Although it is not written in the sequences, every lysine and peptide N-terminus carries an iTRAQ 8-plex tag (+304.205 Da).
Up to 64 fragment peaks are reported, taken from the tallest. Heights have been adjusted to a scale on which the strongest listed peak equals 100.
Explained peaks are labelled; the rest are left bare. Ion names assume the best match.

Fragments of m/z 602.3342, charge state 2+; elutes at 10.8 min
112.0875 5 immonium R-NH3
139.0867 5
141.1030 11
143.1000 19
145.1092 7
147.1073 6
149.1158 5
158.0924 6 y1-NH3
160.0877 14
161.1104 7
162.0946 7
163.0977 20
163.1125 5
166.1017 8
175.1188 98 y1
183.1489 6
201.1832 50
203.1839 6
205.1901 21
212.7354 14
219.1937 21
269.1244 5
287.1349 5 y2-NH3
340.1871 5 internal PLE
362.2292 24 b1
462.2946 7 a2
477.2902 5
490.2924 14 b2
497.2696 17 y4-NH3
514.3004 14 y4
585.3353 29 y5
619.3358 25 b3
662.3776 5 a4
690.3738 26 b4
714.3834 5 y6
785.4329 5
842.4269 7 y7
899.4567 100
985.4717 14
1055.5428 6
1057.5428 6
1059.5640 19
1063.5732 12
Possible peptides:
  GQEAPLER	0.99
Modified residues: only the fixed ones; Calculated monoisotopic mass: 1202.6562 Da; Backbone bonds with an ion: 5 of 7; Protein match: Neurocan core protein-like (A0A3Q1EG12); Position in protein: 79-86

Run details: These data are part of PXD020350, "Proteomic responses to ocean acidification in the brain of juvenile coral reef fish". This sample is of Acanthochromis polyacanthus origin. Experimental condition: material: whole brain; time: juvenile, 5 weeks old; extract: protein, tryptic peptides, SCX fractionated; mixed channels: control and elevated CO2 (short-term, long-term, inter-generational) for sensitive and tolerant parental phenotypes. Protease for the digest: trypsin. Measurements were performed with Q Exactive HF as the instrument.